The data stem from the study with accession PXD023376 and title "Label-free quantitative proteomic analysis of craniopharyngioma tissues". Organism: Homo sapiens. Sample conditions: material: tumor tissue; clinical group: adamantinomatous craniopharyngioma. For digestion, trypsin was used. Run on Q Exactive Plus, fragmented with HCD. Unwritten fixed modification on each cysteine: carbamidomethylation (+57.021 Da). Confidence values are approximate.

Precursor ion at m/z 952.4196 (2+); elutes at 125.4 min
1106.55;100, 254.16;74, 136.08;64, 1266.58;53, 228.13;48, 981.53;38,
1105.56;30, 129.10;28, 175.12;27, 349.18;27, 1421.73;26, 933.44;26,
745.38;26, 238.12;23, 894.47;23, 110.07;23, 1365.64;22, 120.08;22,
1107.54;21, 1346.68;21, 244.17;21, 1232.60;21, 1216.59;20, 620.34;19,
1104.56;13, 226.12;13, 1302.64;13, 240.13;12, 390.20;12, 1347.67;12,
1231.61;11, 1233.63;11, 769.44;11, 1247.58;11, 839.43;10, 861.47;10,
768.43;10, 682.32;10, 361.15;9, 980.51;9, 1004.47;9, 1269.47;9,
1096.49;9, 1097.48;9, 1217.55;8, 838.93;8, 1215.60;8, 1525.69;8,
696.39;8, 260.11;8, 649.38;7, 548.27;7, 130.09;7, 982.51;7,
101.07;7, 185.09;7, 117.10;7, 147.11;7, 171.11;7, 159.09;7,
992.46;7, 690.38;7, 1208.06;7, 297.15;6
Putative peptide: GGYTCVCPDGFLLDSSR (0.99)
Precursor error: +0.3 ppm
Matched intensity: 32%
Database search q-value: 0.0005
Source protein: Latent-transforming growth factor beta-binding protein 4 (LTBP4, Q8N2S1)
Protein's organism: Homo sapiens
Neutral mass: 1902.825 Da
Order not fixed by the main ion series: G1-T4, P8-D9, G10-F11, L12-D14
Fragment ions:
ion	m/z
y1	175.12
y3	349.18
y6	690.38
y8	894.47
y10	1106.55
y11	1266.58
y12	1365.64
y13	1525.69
y9-NH3	992.46
b3-H2O	260.11
b4-H2O	361.15
immonium F	120.08
immonium Y	136.08